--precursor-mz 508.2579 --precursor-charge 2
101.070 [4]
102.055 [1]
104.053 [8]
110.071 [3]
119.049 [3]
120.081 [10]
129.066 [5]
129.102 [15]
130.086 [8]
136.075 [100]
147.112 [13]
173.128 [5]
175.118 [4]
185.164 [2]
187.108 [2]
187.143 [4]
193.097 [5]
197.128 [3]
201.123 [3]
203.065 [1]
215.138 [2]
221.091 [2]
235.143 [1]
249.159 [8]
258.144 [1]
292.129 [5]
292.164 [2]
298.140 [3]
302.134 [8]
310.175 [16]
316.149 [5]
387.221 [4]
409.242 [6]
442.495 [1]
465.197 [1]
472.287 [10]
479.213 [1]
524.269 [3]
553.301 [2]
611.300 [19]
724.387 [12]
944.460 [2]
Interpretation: AGYISDVYK
Confidence: 99%
Chemical formula: C47H70N10O15
Theoretical neutral mass: 1014.5022 Da
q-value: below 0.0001
Measured neutral mass: 1014.501 Da
Order taken from the database: none
Annotated peaks: Y immonium = 136.075; y5 = 611.300; y2 = 310.175; y1-H2O = 129.102; y1 = 147.112; y6 = 724.387; y1-NH3 = 130.086; internal SDV = 302.134; y3 = 409.242; b3 = 292.129; internal GY-CO = 193.097; b2 = 129.066; internal IS-CO = 173.128; internal ISD = 316.149; a2 = 101.070; internal IS = 201.123; y4 = 524.269; internal ISD-H2O = 298.140; internal GY = 221.091; y2-H2O = 292.164; y8 = 944.460; internal SDVY = 465.197; internal SD = 203.065; internal YISD = 479.213

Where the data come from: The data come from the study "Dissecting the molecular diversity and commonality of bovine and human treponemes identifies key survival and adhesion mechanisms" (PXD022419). The sample: material: cell pellet. The digestion used trypsin. The mass spectrometer used for acquisition was Q Exactive.